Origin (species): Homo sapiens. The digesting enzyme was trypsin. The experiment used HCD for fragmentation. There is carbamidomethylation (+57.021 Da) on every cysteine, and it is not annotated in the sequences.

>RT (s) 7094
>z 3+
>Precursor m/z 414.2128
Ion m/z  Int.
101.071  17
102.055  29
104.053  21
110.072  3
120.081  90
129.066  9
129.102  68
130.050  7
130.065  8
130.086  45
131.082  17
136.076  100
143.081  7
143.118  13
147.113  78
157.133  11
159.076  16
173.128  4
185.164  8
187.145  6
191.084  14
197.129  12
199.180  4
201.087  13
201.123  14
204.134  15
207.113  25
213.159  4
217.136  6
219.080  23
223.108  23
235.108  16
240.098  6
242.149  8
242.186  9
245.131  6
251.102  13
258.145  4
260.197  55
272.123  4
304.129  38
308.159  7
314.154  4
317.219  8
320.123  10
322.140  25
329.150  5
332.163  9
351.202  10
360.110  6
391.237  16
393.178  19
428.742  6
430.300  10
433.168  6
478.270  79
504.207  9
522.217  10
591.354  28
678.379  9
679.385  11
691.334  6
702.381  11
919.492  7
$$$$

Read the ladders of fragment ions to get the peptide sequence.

The 3+ precursor at m/z 414.2128 corresponds to a neutral mass of 1239.617 Da.

Beginning at water plus a proton (19.018), read the y ions from the C-terminus:
y1 147.113: +128.095 = K
y2 260.197: +113.084 = L/I
y3 391.237: +131.040 = M
y4 478.270: +87.033 = S
y5 591.354: +113.084 = L/I
y? 919.492: +328.138 = residues left unassigned
Remaining mass between the last y ion and MH+: 321.13 = residues left unassigned

b ladder (N-terminus first), start = proton (1.007):
b2 159.076: +158.069 = maybe A + S, or G + T; order not shown
b3 322.140: +163.064 = Y
b4 393.178: +71.038 = A
b5 522.217: +129.039 = E

Across the two ladders, b 522.217 to the complement of y 591.354: 128.06 = Q

The steps fix <gap 158.069>YAEQLSMLK, where a mass stands for residues that they leave open. L stands for leucine or isoleucine, which have the same mass.

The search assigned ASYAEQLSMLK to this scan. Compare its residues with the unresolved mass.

158.069 Da is AS, whose residues add up to 158.069.
The peptide's calculated mass is 1239.617 Da.

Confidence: 99%
Marked peaks:
  136.076 imm(Y)
  478.270 y4
  147.113 y1
  129.102 y1-H2O
  260.197 y2
  130.086 y1-NH3
  304.129 b3-H2O
  102.055 imm(E)
  591.354 y5
  322.140 b3
  207.113 int. YA-CO
  223.108 int. SY-CO
  219.080 int. SM
  104.053 imm(M)
  393.178 b4
  101.071 imm(Q)
  131.082 a2
  235.108 int. YA
  391.237 y3
  159.076 b2
  201.123 int. LS
  191.084 int. SM-CO
  201.087 int. AE
  251.102 int. SY
  702.381 y6-NH3
  522.217 b5
  351.202 y6-H2O²⁺
  332.163 int. LSM
  242.186 y2-H2O
  504.207 b5-H2O
  242.149 int. QL
  919.492 y8
  217.136 int. ML-CO
  245.131 int. ML
  173.128 int. LS-CO
  314.154 int. LSM-H2O